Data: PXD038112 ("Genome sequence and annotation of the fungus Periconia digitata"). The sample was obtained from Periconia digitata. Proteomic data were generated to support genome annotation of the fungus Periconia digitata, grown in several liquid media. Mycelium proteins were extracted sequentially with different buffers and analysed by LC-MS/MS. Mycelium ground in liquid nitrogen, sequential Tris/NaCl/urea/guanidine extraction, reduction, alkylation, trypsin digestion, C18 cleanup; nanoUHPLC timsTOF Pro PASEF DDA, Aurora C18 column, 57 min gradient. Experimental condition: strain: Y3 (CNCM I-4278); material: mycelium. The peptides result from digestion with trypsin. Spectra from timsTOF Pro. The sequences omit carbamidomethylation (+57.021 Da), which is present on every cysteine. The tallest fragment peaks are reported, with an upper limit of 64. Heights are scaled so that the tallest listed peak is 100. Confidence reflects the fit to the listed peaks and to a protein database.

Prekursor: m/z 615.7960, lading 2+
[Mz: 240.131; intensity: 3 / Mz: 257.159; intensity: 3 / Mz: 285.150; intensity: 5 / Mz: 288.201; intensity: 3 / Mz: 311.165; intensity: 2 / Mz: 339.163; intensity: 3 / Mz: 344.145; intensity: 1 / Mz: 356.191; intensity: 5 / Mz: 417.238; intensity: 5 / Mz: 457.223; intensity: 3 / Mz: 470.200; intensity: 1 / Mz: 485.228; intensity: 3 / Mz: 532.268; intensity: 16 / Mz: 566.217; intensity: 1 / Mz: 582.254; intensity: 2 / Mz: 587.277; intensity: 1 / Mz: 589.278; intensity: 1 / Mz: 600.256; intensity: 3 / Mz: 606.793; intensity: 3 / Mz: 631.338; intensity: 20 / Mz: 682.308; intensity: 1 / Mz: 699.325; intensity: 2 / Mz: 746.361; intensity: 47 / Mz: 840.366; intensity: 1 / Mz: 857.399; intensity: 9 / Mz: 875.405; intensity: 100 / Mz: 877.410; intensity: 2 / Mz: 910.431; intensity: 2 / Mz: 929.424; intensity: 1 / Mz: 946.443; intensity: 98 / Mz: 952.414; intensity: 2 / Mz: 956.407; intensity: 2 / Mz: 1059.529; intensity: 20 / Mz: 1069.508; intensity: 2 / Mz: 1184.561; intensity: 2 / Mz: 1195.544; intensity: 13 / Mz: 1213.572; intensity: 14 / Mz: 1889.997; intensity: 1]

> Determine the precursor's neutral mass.
Take the m/z, subtract 1.00728, multiply what remains by 2, and you get 1229.577 Da.

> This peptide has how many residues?
It has 11 residues.

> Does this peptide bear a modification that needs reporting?
No, there is none to report.

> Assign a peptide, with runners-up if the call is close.
1. GNLAEDVDELR 0.99

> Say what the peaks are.
m/z 257.159: a3+
m/z 285.150: b3+
m/z 288.201: y2+
m/z 339.163: b4-NH3+
m/z 344.145: internal EDV
m/z 356.191: b4+
m/z 417.238: y3+
m/z 457.223: internal VDEL
m/z 485.228: b5+
m/z 532.268: y4+
m/z 582.254: b6-H2O+
m/z 587.277: y10++
m/z 600.256: b6+
m/z 606.793: precursor-H2O++
m/z 631.338: y5+
m/z 682.308: b7-NH3+
m/z 699.325: b7+
m/z 746.361: y6+
m/z 857.399: y7-H2O+
m/z 875.405: y7+
m/z 929.424: y8-NH3+
m/z 946.443: y8+
m/z 1059.529: y9+